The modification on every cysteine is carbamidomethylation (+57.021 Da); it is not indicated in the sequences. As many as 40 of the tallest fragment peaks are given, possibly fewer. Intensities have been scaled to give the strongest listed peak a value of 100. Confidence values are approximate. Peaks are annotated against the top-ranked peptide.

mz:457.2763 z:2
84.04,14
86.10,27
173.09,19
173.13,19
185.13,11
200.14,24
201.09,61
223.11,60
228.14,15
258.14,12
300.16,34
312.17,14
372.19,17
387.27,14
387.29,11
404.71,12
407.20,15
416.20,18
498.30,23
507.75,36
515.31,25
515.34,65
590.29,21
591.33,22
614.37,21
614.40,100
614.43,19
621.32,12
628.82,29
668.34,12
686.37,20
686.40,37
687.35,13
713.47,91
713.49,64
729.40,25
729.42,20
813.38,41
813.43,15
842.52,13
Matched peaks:
- 387.27: y3 +VIR
- 515.34: y4 +Q
- 614.40: y5 +V
- 713.47: y6 +V
- 842.52: y7 +E
- 201.09: b2 +AE
- 300.16: b3 +V
- 498.30: y4-NH3
- 173.09: a2
- 86.10: imm. L/I
Ranked matches:
* AEVVQVIR | almost certain, 99%
Molecular formula: C40H72N12O12; Calculated monoisotopic mass: 912.5393 Da; Error: -1.3 ppm; Matched intensity: 40%; Bond coverage: 5 of 7; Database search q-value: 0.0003; Protein match: Coiled-coil domain-containing protein 86 (CCDC86, Q9H6F5); Location: 316-323; Species: Homo sapiens; Measured neutral mass: 912.538 Da; Stretches of unproven order: V6-R8

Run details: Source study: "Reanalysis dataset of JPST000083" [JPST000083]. The sample originates from Homo sapiens. Sample details: strain: 414C2 induced pluripotent stem cell line; material: cells. The protein sample was treated with trypsin for digestion. Note that the instrument was TripleTOF 5600.